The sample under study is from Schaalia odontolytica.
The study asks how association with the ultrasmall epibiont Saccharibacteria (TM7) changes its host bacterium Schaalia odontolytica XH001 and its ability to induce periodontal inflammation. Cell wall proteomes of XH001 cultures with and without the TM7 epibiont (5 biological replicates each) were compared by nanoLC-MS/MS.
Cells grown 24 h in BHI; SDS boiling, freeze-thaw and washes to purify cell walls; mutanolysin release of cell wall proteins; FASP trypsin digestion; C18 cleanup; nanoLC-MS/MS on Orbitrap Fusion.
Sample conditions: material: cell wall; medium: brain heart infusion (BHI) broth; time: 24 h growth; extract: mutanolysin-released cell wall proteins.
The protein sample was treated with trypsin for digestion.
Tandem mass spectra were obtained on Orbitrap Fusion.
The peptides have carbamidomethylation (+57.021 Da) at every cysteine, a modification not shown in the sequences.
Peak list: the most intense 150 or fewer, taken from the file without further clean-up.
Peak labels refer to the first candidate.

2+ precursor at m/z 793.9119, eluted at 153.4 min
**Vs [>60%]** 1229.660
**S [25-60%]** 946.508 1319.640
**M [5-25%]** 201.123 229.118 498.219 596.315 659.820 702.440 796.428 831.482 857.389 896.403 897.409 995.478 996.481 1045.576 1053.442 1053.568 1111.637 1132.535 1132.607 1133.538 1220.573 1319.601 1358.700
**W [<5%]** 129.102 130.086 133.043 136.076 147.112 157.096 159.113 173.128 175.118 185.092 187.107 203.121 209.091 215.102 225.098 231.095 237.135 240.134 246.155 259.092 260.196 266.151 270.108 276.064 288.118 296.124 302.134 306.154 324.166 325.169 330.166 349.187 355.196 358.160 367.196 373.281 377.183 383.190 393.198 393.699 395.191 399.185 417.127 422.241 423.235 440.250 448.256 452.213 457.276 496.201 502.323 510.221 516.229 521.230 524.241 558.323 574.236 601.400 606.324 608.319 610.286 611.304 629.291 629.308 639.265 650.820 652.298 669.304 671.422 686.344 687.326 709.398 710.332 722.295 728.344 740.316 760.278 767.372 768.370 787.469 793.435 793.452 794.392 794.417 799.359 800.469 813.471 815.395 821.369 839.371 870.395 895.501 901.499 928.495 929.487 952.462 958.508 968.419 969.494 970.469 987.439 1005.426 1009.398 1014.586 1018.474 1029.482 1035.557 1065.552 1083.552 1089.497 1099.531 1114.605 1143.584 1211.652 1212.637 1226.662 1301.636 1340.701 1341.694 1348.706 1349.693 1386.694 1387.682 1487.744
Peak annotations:
- 129.102: y(1)-H2O
- 130.086: y(1)-NH3
- 147.112: y(1)
- 157.096: internal-PS-CO
- 159.113: internal-SV-CO
- 185.092: internal-PS
- 187.107: internal-SV
- 201.123: a(2)
- 215.102: internal-VD
- 229.118: b(2)
- 231.095: internal-ET
- 259.092: internal-EE
- 260.196: y(2)
- 302.134: internal-SVD
- 330.166: a(3)
- 358.160: b(3)
- 373.281: y(3)
- 399.185: internal-PSVD
- 502.323: y(4)
- 606.324: y(11)-H2O 2+
- 702.440: y(6)
- 813.471: y(7)-H2O
- 831.482: y(7)
- 928.495: y(8)-H2O
- 929.487: y(8)-NH3
- 946.508: y(8)
- 968.419: b(9)-H2O
- 1045.576: y(9)
- 1114.605: y(10)-H2O
- 1132.607: y(10)
- 1211.652: y(11)-H2O
- 1212.637: y(11)-NH3
- 1229.660: y(11)
- 1340.701: y(12)-H2O
- 1341.694: y(12)-H2O iso1
- 1358.700: y(12)
- 1487.744: y(13)
Top candidate: VEEPSVDETVEILK
Confidence: 0.99
Chemical formula: C69H115N15O27 | Intensity explained: 44% | Measured neutral mass: 1585.809 Da | Stretches of unproven order: T9-V10